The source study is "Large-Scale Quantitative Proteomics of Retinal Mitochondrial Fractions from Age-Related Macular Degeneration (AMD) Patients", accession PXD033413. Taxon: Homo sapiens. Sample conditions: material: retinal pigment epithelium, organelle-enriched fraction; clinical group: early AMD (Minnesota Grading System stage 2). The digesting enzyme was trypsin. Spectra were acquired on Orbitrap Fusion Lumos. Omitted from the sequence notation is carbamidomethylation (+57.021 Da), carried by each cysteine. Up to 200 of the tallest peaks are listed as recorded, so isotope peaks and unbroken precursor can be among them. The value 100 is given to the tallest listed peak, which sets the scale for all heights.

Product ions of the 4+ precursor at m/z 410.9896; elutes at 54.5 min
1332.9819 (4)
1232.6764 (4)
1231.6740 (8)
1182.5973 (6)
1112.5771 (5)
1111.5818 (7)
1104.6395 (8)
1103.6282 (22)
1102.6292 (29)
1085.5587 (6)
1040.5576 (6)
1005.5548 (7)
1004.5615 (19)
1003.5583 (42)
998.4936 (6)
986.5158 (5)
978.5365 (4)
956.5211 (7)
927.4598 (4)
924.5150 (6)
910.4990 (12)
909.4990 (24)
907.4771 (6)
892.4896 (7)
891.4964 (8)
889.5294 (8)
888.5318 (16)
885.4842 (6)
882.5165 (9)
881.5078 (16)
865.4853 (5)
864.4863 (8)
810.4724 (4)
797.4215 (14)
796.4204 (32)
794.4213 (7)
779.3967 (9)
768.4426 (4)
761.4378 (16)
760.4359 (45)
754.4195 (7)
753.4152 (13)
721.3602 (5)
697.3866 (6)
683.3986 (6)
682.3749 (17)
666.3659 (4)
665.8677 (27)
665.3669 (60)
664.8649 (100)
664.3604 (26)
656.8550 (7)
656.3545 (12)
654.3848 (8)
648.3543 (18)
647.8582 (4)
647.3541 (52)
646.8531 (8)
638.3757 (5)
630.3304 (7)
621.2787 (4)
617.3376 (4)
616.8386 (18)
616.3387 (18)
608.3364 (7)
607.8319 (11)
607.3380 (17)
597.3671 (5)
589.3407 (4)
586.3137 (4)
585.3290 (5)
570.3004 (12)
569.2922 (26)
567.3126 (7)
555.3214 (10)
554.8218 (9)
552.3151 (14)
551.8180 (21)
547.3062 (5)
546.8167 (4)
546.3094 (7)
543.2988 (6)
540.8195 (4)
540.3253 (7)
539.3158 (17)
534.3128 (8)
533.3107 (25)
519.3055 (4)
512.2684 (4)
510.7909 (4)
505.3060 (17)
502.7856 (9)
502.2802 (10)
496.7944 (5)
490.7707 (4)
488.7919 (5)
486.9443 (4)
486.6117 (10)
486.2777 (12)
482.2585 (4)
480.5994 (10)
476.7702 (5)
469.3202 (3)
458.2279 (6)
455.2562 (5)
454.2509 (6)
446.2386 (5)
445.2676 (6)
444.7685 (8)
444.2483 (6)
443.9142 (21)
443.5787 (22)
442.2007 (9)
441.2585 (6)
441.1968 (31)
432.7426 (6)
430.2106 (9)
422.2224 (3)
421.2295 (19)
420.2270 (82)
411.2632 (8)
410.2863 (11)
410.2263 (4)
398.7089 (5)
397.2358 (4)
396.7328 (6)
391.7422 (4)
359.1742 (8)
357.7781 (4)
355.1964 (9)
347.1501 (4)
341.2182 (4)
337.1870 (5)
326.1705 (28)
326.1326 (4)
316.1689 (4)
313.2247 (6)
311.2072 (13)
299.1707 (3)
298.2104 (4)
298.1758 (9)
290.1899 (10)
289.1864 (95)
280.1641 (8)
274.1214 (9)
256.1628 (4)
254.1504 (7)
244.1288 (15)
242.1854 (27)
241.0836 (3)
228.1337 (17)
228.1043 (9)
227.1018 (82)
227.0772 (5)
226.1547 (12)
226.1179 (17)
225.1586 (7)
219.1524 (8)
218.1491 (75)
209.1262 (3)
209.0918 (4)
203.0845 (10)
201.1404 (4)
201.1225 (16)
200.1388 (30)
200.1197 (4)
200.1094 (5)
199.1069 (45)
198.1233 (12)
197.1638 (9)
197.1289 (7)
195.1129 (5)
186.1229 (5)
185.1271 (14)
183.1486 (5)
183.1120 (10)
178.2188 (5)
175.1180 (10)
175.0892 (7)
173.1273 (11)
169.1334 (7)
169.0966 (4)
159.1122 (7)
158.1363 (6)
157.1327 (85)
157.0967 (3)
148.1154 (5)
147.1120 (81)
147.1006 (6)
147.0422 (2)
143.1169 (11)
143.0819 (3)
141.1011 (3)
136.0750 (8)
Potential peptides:
#1 ALKPEVDKLNIMAAK: 0.99
Modifications: none
Chemical formula: C73H129N19O21S
Precursor mass error: -2.3 ppm
Protein match: Catenin alpha-1 (CTNNA1, P35221)
Position in protein: 179-193
Observed mass: 1639.929 Da
Order not shown by the fragments: A1-L2
Identified fragments:
| m/z | ion |
|---|---|
| 147.1120 | y1 |
| 218.1491 | y2 |
| 289.1864 | y3 |
| 420.2270 | y4 |
| 533.3107 | y5 |
| 647.3541 | y6 |
| 760.4359 | y7 |
| 888.5318 | y8 |
| 444.7685 | y8(2+) |
| 1003.5583 | y9 |
| 502.2802 | y9(2+) |
| 1102.6292 | y10 |
| 551.8180 | y10(2+) |
| 1231.6740 | y11 |
| 616.3387 | y11(2+) |
| 664.8649 | y12(2+) |
| 443.5787 | y12(3+) |
| 486.2777 | y13(3+) |
| 185.1271 | b2 |
| 313.2247 | b3 |
| 539.3158 | b5 |
| 753.4152 | b7 |
| 881.5078 | b8 |
| 441.2585 | b8(2+) |
| 554.8218 | b10(2+) |
| 200.1388 | y2-18 |
| 201.1225 | y2-17 |
| 630.3304 | y6-17 |
| 543.2988 | y10-17(2+) |
| 607.3380 | y11-18(2+) |
| 607.8319 | y11-17(2+) |
| 656.3545 | y12-17(2+) |
| 197.1289 | b4-17(2+) |
| 864.4863 | b8-17 |
| 432.7426 | b8-17(2+) |
| 488.7919 | b9-18(2+) |
| 546.3094 | b10-17(2+) |
| 157.1327 | a2 |
| 143.0819 | int(AA) |
| 175.0892 | int(MA-28) |
| 199.1069 | int(PE-28) |
| 203.0845 | int(MA) |
| 209.0918 | int(PE-18) |
| 226.1547 | int(KP) |
| 227.1018 | int(PE) |
| 228.1337 | int(LN) |
| 242.1854 | int(LK) |
| 244.1288 | int(DK) |
| 274.1214 | int(MAA) |
| 316.1689 | int(IMA) |
| 326.1705 | int(PEV) |
| 337.1870 | int(KPE-18) |
| 341.2182 | int(LNI) |
| 355.1964 | int(KPE) |
| 359.1742 | int(NIM) |
| 430.2106 | int(NIMA) |
| 441.1968 | int(PEVD) |
| 569.2922 | int(PEVDK) |
| 682.3749 | int(PEVDKL) |
| 148.1154 | y1+i |
| 158.1363 | a2+i |
| 200.1094 | int(PE-28)+i |
| 201.1404 | y2-18+i |
| 219.1524 | y2+i |
| 228.1043 | int(PE)+i |
| 290.1899 | y3+i |
| 421.2295 | y4+i |
| 442.2007 | int(PEVD)+i |
| 443.9142 | y12(3+)+i |
| 444.2483 | y12(3+)+2i |
| 445.2676 | y8(2+)+i |
| 486.6117 | y13(3+)+i |
| 486.9443 | y13(3+)+2i |
| 502.7856 | y9(2+)+i |
| 534.3128 | y5+i |
| 552.3151 | y10(2+)+i |
| 555.3214 | b10(2+)+i |
| 570.3004 | int(PEVDK)+i |
| 608.3364 | y11-17(2+)+i |
| 616.8386 | y11(2+)+i |
| 617.3376 | y11(2+)+2i |
| 648.3543 | y6+i |
| 656.8550 | y12-17(2+)+i |
| 665.3669 | y12(2+)+i |
| 665.8677 | y12(2+)+2i |
| 666.3659 | y12(2+)+3i |
| 754.4195 | b7+i |
| 761.4378 | y7+i |
| 865.4853 | b8-17+i |
| 882.5165 | b8+i |
| 889.5294 | y8+i |
| 1004.5615 | y9+i |
| 1103.6282 | y10+i |
| 1104.6395 | y10+2i |
| 1232.6764 | y11+i |